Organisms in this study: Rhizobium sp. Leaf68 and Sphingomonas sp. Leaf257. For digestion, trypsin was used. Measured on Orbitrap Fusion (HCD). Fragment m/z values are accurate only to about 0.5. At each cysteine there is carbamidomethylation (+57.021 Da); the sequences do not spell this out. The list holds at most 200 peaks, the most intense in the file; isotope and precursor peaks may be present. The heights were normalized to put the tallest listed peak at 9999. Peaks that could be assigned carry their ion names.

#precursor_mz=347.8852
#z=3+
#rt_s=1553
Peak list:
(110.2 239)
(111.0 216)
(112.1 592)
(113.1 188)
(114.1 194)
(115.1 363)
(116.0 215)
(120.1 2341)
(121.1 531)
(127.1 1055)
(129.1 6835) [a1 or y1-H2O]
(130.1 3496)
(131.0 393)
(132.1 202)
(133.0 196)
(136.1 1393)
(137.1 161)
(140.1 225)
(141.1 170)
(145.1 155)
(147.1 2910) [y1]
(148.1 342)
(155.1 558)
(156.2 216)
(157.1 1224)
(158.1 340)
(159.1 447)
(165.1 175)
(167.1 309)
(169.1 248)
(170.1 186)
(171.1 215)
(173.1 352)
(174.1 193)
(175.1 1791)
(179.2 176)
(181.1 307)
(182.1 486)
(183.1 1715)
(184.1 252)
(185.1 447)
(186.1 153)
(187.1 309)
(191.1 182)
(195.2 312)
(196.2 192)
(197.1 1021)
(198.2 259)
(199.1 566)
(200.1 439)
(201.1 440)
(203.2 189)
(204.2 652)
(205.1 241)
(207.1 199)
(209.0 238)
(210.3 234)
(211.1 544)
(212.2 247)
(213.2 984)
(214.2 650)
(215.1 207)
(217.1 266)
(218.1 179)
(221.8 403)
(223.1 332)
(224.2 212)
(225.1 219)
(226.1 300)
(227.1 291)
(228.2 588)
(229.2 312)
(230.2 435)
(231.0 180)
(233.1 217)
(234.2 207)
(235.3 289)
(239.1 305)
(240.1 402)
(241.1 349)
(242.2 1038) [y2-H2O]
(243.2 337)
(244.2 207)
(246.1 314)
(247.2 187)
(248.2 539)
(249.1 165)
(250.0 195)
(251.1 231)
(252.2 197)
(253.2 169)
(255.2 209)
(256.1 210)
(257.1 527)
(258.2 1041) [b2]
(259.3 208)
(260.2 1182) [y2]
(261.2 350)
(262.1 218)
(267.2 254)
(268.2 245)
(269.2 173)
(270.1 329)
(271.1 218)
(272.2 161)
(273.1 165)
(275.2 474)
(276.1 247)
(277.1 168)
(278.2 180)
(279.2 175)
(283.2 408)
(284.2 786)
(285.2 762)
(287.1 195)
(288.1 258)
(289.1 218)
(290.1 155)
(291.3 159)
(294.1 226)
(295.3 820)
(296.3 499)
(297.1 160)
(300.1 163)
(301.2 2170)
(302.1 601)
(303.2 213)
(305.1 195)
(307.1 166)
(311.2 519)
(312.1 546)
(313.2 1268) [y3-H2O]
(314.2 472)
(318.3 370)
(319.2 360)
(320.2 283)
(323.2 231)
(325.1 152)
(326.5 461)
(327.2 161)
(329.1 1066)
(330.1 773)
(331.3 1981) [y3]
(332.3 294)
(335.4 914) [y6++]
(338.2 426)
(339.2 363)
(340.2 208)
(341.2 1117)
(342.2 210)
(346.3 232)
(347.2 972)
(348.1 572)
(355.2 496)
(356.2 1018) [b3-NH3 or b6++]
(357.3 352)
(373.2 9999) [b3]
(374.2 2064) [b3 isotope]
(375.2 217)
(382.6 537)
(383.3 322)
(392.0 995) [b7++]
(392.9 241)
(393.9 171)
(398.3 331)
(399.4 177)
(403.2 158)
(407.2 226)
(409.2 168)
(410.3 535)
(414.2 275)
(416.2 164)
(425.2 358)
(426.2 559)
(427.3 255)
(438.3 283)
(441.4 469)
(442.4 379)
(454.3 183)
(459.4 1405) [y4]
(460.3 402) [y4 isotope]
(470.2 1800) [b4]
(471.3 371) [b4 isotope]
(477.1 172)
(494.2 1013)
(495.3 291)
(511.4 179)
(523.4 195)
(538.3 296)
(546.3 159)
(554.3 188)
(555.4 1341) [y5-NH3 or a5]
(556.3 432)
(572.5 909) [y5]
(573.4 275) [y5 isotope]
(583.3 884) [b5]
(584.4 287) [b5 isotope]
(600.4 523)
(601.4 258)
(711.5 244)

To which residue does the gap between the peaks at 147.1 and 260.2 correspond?
The interval measures 113.1 and matches leucine or isoleucine (L/I), residue mass 113.1.

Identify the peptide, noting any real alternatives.
RTDPLKALK
Match probability: 99%

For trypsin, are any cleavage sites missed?
The peptide has 2, after R1 and K6.